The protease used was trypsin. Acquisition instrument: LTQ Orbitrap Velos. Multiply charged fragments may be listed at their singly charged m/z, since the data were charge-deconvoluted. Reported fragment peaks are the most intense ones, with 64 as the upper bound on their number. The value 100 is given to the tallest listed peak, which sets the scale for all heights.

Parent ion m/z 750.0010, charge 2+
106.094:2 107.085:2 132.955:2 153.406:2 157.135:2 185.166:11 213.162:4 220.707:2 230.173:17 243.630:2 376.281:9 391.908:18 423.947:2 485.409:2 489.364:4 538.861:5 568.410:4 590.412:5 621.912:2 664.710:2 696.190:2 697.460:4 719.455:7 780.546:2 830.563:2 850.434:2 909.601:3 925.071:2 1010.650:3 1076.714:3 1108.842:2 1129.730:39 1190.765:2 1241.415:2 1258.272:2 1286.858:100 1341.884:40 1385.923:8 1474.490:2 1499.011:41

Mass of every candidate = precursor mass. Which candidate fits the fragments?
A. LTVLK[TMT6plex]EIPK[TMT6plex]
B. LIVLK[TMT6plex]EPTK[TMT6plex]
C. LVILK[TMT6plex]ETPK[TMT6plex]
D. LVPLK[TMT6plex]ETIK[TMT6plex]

Option D.

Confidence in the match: 0.99
Assigned peaks: 376.281 y1 +K[TMT6plex] | 489.364 y2 +I | 590.412 y3 +T | 719.455 y4 +E | 1076.714 y5 +K[TMT6plex] | 538.861 y5^2+ | 1286.858 y7 +PL | 1385.923 y8 +V | 213.162 b2 +LV | 909.601 b6 | 1010.650 b7 +T | 185.166 a2 | 1499.011 prec | 568.410 internal PLK[TMT6plex] | 230.173 whole tag